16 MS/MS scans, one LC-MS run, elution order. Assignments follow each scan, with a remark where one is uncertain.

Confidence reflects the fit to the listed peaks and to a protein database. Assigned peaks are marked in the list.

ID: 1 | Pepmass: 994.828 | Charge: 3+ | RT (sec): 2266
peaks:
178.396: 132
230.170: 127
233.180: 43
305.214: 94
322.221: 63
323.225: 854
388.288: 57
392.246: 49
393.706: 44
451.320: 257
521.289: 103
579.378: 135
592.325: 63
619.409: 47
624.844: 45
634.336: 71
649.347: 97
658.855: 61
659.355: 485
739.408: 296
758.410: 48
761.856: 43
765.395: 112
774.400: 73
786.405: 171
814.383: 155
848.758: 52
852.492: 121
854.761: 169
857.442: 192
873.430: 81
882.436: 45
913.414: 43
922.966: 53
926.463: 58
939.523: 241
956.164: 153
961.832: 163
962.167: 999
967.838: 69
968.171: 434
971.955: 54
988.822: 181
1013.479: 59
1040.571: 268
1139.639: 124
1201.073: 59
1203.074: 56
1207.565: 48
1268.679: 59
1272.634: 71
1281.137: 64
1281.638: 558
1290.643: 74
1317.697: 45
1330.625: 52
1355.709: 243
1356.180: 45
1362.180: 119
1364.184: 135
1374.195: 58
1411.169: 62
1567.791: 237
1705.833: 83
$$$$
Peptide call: not identified

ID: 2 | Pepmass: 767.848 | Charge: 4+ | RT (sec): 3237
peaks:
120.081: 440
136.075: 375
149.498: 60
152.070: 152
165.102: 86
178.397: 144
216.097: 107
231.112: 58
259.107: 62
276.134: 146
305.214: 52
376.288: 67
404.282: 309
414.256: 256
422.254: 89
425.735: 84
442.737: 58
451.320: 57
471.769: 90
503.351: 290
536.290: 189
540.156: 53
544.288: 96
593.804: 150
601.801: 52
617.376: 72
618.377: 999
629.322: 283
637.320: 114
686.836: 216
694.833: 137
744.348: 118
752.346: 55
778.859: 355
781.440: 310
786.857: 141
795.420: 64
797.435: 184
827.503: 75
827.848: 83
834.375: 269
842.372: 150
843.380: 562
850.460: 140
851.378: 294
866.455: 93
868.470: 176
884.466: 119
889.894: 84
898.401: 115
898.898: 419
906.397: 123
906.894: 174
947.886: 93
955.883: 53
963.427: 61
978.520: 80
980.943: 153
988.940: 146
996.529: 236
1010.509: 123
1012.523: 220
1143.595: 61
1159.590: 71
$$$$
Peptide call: unassigned

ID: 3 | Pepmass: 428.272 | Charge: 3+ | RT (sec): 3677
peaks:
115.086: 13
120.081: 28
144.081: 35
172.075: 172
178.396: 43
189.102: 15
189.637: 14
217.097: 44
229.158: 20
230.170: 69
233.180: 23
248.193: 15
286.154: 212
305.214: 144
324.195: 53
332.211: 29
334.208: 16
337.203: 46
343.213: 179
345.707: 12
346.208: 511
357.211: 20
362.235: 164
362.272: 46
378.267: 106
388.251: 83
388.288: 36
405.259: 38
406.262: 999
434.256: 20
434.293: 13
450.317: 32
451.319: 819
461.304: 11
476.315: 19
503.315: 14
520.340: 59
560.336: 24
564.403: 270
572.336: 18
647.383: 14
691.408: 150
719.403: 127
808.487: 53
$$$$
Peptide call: none found

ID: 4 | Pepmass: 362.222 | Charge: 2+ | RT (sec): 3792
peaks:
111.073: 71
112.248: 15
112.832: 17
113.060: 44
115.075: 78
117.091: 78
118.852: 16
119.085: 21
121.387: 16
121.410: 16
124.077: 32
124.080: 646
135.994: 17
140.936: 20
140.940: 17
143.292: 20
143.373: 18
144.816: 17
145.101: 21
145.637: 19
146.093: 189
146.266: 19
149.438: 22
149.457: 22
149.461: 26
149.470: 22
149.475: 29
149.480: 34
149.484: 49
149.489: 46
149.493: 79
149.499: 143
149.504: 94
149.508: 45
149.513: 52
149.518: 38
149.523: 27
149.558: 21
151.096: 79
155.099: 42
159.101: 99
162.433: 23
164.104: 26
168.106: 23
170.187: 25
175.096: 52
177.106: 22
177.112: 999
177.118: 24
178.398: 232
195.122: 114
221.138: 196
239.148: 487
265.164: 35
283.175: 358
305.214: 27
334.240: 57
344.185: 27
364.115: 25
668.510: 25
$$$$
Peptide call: none found

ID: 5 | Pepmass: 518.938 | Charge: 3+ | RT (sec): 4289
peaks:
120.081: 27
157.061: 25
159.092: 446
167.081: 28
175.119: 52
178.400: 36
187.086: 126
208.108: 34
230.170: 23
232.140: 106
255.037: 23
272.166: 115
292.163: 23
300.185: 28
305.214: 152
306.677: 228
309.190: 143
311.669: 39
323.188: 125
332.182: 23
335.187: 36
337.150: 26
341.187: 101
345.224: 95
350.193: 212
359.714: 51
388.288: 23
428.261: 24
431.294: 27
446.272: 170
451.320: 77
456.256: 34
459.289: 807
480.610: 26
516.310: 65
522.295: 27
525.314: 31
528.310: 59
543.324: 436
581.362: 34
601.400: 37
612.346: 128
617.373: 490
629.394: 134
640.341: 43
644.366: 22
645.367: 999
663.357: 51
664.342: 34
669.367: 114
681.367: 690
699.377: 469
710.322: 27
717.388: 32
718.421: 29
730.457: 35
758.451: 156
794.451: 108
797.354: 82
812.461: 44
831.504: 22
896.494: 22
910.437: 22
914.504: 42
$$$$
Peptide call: unidentified

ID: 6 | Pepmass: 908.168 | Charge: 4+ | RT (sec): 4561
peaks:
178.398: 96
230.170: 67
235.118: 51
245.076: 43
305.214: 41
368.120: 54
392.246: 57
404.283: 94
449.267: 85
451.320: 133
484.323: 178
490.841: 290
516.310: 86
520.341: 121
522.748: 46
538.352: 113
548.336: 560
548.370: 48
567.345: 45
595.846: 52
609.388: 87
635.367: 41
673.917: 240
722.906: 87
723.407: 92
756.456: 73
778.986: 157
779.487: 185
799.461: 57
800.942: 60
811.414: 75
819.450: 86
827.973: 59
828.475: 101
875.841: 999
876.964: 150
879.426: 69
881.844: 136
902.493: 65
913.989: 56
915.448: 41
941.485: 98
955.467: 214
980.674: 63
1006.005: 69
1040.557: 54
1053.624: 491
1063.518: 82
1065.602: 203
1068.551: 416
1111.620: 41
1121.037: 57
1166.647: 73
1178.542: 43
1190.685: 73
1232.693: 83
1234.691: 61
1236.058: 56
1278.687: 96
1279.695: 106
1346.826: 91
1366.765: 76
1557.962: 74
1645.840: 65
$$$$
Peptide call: unassigned

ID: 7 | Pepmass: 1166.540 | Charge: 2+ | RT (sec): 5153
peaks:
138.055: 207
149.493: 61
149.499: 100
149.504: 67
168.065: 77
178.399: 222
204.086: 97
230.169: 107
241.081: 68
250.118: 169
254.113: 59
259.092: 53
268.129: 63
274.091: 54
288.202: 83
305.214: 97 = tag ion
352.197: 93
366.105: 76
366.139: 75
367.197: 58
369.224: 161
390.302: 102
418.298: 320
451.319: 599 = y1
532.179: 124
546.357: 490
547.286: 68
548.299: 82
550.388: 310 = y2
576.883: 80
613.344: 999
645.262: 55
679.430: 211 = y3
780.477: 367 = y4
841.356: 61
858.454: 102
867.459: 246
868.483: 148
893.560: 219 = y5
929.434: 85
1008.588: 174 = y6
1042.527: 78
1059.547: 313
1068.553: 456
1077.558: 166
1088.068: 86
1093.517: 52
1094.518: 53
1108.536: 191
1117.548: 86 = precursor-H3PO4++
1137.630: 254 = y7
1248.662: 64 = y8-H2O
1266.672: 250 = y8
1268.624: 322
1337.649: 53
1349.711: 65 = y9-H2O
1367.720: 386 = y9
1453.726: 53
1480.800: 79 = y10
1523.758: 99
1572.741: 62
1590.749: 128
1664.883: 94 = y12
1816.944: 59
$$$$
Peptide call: [Acetyl]-M[Oxidation]EPT[Phospho]APSLTEEDLTEVK[TMTpro], highly likely, 95%

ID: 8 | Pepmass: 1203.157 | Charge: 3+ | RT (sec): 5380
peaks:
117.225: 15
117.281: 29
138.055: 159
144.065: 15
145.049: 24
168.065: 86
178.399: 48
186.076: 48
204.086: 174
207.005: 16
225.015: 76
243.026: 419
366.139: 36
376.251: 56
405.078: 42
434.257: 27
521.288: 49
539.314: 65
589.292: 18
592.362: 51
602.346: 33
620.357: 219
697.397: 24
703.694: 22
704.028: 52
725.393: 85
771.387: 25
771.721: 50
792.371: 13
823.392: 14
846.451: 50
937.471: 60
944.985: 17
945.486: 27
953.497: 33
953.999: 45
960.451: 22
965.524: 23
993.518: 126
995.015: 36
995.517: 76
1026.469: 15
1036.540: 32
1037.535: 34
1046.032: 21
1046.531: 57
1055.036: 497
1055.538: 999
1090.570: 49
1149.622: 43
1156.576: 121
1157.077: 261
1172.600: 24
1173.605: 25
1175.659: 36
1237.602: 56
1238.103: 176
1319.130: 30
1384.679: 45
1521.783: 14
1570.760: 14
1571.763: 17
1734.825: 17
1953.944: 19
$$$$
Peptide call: no confident match

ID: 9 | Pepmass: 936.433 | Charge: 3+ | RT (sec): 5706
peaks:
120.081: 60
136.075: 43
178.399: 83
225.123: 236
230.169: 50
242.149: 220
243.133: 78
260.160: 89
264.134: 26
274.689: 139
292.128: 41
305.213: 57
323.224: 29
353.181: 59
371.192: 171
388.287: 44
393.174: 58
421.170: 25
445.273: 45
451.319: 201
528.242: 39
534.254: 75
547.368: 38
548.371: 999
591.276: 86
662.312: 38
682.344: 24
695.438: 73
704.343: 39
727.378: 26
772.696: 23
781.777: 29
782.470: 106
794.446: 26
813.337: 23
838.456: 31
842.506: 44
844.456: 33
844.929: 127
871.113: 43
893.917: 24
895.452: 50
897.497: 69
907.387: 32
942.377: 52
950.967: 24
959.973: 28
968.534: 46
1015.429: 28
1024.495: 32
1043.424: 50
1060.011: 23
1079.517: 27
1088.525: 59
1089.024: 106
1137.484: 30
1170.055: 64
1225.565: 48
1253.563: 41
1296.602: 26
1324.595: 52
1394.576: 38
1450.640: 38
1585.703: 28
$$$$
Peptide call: unidentified

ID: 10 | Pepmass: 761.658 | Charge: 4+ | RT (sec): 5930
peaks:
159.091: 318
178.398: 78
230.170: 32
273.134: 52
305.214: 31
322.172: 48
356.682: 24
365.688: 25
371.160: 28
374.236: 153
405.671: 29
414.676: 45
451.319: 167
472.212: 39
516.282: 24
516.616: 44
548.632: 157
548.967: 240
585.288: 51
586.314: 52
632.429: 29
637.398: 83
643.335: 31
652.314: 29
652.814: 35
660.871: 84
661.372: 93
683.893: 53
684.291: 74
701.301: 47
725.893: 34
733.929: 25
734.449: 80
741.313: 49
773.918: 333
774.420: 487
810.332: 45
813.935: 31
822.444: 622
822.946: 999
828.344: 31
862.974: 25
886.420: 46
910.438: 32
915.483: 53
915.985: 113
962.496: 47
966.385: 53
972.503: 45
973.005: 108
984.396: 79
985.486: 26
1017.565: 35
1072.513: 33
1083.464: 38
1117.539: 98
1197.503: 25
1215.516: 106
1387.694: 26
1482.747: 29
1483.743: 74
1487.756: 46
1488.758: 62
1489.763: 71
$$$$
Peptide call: unidentified

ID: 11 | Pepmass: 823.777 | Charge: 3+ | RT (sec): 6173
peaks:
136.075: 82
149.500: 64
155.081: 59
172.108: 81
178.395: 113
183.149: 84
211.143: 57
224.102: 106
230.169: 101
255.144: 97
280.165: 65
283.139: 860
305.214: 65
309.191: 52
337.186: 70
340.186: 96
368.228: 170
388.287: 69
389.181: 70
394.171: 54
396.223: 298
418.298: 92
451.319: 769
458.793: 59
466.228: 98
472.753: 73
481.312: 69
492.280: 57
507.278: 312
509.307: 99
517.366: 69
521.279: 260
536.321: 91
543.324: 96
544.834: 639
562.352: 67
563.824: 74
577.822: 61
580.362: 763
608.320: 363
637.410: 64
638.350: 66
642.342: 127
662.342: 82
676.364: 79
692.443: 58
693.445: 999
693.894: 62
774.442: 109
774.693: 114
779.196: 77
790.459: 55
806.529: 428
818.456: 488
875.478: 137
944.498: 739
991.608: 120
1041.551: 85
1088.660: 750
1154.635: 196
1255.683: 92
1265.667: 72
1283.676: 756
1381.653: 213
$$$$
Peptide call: none found

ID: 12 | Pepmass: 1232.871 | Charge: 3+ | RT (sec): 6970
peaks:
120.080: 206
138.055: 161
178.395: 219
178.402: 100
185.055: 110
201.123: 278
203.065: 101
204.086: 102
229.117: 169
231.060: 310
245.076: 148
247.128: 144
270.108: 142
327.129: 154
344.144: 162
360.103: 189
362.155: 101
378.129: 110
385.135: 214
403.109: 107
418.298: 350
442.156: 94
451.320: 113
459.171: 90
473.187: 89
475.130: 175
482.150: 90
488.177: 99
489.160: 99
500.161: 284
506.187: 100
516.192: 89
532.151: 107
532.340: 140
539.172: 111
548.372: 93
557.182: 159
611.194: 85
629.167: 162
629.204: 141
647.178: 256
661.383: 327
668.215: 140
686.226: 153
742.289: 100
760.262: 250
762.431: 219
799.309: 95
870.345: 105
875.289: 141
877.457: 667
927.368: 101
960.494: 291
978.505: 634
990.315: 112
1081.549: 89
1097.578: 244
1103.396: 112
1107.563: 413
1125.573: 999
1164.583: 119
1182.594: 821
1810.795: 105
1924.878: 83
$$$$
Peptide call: not identified

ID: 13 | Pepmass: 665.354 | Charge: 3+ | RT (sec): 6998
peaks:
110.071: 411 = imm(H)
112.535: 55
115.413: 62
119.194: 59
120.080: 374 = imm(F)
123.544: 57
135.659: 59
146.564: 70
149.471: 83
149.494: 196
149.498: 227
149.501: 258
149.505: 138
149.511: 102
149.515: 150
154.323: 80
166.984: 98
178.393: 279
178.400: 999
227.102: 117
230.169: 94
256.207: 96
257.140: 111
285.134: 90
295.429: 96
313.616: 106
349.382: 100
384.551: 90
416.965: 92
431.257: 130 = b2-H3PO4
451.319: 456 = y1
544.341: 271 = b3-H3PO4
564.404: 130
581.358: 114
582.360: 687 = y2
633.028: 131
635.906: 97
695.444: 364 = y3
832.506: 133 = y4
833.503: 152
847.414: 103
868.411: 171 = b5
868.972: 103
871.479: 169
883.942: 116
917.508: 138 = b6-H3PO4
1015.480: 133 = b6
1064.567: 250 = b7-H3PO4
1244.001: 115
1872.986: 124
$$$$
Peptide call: [TMTpro]-GS[Phospho]IPEFFHIMK[TMTpro], almost certain, 99%

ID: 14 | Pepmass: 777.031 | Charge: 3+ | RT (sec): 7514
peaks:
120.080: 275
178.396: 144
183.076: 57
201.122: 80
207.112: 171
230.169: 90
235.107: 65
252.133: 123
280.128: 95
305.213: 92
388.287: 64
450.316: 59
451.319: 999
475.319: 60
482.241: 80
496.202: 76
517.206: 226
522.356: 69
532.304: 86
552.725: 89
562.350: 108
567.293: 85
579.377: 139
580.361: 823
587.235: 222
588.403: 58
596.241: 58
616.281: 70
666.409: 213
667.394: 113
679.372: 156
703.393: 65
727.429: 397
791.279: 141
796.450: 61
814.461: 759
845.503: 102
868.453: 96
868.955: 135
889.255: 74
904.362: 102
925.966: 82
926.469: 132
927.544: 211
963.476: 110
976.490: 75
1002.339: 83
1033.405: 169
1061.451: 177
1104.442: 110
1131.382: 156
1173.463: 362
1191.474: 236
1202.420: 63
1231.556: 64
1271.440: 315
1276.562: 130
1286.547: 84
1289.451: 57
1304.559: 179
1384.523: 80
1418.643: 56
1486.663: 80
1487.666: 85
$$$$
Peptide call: none found

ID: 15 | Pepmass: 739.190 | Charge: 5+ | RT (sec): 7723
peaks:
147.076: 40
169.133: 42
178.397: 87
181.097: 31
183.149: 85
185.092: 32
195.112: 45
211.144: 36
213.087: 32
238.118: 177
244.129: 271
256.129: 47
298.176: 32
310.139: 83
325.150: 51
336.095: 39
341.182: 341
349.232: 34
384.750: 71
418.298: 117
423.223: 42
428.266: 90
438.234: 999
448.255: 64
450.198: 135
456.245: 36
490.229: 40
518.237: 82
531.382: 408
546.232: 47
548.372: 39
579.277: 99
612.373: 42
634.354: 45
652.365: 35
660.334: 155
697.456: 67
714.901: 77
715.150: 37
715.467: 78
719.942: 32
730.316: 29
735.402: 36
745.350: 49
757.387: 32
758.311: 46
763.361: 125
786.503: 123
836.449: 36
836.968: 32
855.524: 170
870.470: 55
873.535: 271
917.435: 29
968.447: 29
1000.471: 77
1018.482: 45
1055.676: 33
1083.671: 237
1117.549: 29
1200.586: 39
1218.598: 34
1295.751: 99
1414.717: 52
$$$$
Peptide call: unknown

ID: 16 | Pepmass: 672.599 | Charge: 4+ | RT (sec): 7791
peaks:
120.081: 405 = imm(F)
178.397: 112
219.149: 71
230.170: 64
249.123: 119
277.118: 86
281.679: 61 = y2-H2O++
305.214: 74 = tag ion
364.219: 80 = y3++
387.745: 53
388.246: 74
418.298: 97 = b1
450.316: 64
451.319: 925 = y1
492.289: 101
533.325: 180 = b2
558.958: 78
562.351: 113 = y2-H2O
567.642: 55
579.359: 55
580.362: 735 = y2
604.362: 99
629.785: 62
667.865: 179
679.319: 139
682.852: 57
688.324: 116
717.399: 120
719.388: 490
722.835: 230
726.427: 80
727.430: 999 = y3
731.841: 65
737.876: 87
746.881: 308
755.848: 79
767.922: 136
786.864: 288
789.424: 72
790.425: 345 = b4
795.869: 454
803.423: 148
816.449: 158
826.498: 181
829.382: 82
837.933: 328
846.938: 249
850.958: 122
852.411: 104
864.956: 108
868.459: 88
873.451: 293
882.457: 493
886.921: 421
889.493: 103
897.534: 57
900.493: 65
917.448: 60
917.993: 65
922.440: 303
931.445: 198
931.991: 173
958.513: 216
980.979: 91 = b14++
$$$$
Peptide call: [TMTpro]-LDEQC[Carbamidomethyl]SAIPTRTM[Oxidation]HFEK[TMTpro], highly likely, 85%

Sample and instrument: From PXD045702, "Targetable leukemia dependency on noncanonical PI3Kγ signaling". Sample source (organism): Homo sapiens. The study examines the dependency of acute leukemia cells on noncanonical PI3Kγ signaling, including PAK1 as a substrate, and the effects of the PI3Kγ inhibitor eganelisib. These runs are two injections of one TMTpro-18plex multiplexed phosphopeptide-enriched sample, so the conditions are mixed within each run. Recorded for this sample: extract: phosphopeptide enrichment (Fe-NTA). The peptides result from digestion with trypsin. For these measurements the instrument was Orbitrap Fusion Lumos and fragmentation was done by HCD.